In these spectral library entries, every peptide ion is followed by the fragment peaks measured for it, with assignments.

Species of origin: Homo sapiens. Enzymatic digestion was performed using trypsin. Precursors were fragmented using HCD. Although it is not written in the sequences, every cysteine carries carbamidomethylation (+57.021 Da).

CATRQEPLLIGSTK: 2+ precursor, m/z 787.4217
110.07 24
129.10 46 y1-H2O+
130.09 14 y1-NH3+
136.08 16
147.11 31 y1+
175.12 31
216.10 17
228.13 51
248.16 37 y2+
270.07 16
272.17 89
299.17 100
313.19 27
358.21 27
359.19 32 IGST internal
371.24 17
376.22 58
392.21 48 y4+
412.26 47
422.19 16 b7++
429.28 14
441.25 11
478.73 25 b8++
489.30 43
505.30 22 y5+
525.16 30
535.28 22 b9++
540.31 25
543.17 17
560.34 71
615.35 12
621.33 19
623.35 10
641.36 15
688.22 11
688.40 12
746.32 23 b6+
769.47 31
778.42 30 prec-H2O++
781.37 26
800.39 19
817.43 23
828.52 15 y8+
868.40 78
874.45 26
923.98 14
931.97 9
956.46 31 b8+
981.00 29
1024.01 14
1030.54 14
1031.46 47
1041.55 12 a9+
1069.55 61 b9+
1123.59 6
1132.50 14
1154.63 25 a10+
1182.63 40 b10+
1239.65 18 b11+
1298.69 7 a12+
1326.68 17 b12+
1399.73 6 a13+
1427.73 8 b13+
1445.74 6
Conf.: 99%